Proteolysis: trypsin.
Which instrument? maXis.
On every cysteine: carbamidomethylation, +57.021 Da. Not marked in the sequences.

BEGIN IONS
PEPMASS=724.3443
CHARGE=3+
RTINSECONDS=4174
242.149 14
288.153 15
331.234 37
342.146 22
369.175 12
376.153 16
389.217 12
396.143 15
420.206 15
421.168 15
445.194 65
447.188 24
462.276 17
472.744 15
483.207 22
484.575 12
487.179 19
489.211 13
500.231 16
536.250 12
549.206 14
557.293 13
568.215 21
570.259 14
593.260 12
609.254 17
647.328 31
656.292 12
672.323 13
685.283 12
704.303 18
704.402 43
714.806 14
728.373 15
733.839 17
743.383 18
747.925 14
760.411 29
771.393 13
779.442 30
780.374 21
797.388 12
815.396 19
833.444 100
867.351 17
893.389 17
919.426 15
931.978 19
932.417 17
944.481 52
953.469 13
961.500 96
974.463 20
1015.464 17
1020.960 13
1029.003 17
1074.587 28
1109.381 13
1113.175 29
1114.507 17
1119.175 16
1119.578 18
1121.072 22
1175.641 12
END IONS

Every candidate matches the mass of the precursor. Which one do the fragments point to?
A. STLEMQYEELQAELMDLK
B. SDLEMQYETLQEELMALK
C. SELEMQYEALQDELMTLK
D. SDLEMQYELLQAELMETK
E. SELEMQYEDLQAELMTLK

B = SDLEMQYETLQEELMALK. Matched b and y ion counts: 0 for A, 9 for B, 0 for C, 4 for D and 0 for E.

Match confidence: confident
Peaks accounted for: 288.153 a3 | 331.234 y3 | 445.194 b4 | 462.276 y4 | 472.744 y8-NH3++ | 704.402 y6 | 833.444 y7 | 867.351 b7 | 944.481 y8-NH3 | 961.500 y8 | 1074.587 y9 | 1175.641 y10